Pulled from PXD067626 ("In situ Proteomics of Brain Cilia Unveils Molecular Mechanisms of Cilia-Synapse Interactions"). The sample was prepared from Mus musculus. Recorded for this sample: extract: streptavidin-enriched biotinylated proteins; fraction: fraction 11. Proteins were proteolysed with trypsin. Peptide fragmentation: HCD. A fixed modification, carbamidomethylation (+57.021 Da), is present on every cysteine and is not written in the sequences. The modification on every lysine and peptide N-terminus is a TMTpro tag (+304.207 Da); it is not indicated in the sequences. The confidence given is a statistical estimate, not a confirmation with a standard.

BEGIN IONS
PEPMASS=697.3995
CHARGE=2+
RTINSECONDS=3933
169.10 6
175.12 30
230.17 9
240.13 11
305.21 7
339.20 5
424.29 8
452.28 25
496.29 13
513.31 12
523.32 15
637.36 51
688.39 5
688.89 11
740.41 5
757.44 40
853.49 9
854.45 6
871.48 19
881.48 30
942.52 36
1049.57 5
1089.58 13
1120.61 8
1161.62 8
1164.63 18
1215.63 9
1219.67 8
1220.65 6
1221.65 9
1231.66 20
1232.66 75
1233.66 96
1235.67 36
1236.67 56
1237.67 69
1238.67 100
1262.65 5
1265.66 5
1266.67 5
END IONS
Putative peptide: FANPFPAAVR
Match probability: 99%
Formula: C60[13C]7H101N15[15N]2O15
Matched intensity: 40%
Bonds covered: 7 of 9
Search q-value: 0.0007
Source protein: Propionyl-CoA carboxylase beta chain, mitochondrial (Pccb, Q99MN9)
Organism: Mus musculus
Measured neutral mass: 1392.784 Da
Order not fixed by the main ion series: P4-F5, P6-A7
Labelled peaks:
175.12 → y1
513.31 → y5
757.44 → y7
871.48 → y8
942.52 → y9
452.28 → b1
523.32 → b2
637.36 → b3
881.48 → b5
1049.57 → b7
1120.61 → b8
1219.67 → b9
496.29 → y5-NH3
740.41 → y7-NH3
854.45 → y8-NH3
424.29 → a1
853.49 → a5
688.39 → precursor-H2O^2
688.89 → precursor-NH3^2
240.13 → int(PAA)
339.20 → int(PAAV)
305.21 → tag ion